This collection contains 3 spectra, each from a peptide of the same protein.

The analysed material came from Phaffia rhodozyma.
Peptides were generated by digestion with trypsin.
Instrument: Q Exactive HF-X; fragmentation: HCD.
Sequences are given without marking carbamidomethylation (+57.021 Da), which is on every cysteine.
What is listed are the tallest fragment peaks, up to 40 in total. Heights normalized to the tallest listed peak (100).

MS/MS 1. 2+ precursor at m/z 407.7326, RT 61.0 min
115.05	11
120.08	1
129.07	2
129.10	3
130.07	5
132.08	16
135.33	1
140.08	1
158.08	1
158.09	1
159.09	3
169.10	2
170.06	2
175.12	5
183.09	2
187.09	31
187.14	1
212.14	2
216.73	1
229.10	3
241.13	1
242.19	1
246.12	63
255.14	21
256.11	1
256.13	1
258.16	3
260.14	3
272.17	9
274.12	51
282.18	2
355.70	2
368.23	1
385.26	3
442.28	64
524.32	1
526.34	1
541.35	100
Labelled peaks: 175.12 -> y1, 272.17 -> y2, 385.26 -> y3, 442.28 -> y4, 541.35 -> y5, 274.12 -> b2, 158.09 -> y1-17, 255.14 -> y2-17, 368.23 -> y3-17, 524.32 -> y5-17, 355.70 -> y6-17^2+, 256.11 -> b2-18, 246.12 -> a2, 159.09 -> immonium W
Suggested sequence: SWVGLPR 99%

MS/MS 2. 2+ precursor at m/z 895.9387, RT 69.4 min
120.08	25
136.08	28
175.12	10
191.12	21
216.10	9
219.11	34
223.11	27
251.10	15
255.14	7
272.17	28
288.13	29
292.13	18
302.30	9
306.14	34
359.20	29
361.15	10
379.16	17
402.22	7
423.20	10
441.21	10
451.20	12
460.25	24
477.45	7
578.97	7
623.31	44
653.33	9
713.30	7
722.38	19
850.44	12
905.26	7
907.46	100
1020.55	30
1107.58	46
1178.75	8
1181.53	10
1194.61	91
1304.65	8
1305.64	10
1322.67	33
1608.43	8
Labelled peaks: 175.12 -> y1, 272.17 -> y2, 359.20 -> y3, 460.25 -> y4, 623.31 -> y5, 722.38 -> y6, 850.44 -> y7, 907.46 -> y8, 1020.55 -> y9, 1107.58 -> y10, 1194.61 -> y11, 1322.67 -> y12, 219.11 -> b2, 306.14 -> b3, 255.14 -> y2-17, 1304.65 -> y12-18, 1305.64 -> y12-17, 288.13 -> b3-18, 451.20 -> b4-18, 191.12 -> a2, 216.10 -> int QS, 223.11 -> int SY-28, 251.10 -> int SY, 292.13 -> int YQ, 361.15 -> int SYQ-18, 379.16 -> int SYQ, 120.08 -> immonium F, 136.08 -> immonium Y
Suggested sequence: FASYQSSIGQVYTSPR 99%

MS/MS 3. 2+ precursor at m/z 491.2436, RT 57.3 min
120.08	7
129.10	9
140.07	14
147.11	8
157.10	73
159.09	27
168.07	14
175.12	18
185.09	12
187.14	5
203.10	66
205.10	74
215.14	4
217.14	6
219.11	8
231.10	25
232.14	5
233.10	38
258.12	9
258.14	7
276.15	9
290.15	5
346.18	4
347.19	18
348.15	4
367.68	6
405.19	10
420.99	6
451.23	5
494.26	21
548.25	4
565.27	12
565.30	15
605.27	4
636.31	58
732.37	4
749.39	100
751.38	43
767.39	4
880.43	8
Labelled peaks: 175.12 -> y1, 451.23 -> y3, 565.27 -> y4, 636.31 -> y5, 749.39 -> y6, 880.43 -> y7, 233.10 -> b2, 346.18 -> b3, 548.25 -> y4-17, 732.37 -> y6-17, 205.10 -> a2, 120.08 -> immonium F
Suggested sequence: TMLANFER 99%

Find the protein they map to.
Mitochondrial ribosomal protein MRP51, fungi (A0A0F7SKT7).

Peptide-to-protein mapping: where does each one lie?
FASYQSSIGQVYTSPR (19-34), TMLANFER (192-199), SWVGLPR (424-430).

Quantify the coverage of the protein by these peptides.
They cover 31 of 470 residues (7%).